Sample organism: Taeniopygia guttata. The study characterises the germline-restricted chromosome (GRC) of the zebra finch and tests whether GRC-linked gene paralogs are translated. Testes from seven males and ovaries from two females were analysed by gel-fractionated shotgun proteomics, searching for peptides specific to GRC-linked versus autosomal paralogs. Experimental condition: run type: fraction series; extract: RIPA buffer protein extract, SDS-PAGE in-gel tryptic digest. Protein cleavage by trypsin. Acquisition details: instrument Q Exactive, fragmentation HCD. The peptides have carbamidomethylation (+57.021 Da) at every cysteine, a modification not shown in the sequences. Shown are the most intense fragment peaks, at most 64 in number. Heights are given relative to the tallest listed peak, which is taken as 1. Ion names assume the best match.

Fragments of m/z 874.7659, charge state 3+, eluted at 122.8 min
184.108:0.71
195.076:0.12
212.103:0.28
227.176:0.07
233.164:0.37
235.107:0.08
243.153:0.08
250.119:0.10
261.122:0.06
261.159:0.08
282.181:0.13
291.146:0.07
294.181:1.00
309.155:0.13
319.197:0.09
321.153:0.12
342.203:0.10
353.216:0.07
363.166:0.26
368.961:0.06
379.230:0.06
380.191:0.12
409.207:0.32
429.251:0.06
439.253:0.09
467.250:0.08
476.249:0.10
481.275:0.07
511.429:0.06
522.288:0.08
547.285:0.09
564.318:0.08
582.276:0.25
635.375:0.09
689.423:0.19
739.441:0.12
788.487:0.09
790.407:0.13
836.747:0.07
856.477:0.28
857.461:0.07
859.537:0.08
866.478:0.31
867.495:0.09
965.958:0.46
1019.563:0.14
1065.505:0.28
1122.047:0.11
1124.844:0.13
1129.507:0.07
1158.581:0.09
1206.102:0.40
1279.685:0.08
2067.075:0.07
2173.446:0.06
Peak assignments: y7+ = 739.441 | y17++ = 965.958 | y19++ +AQ = 1065.505 | y20++ +L = 1122.047 | y22++ +PA = 1206.102 | y23+++ +P = 836.747 | b2+ +NP = 212.103 | b3+ +P = 309.155 | b4+ +A = 380.191 | b6+ +LA = 564.318 | b2-NH3+ = 195.076 | b3-H2O+ = 291.146 | b4-NH3+ = 363.166 | b5-NH3+ = 476.249 | b6-NH3+ = 547.285 | a2+ = 184.108 | internal-PAL = 282.181 | internal-PALA = 353.216 | internal-PPAL = 379.230 | internal-PALAQ = 481.275
Candidate: NPPALAQPDFSSDEEREPTPLGVR
Match confidence: fairly high, 90%
Modifications: none | Elemental formula: C113H176N32O40 | Error: +1.4 ppm | Explained intensity: 42% | Bond coverage: 8 of 23 | Protein match: Thymopoietin (TMPO, A0A674HP53) | Taxon: Taeniopygia guttata | Observed mass: 2621.276 Da | Order not shown by the fragments: P8-E17, P18-R24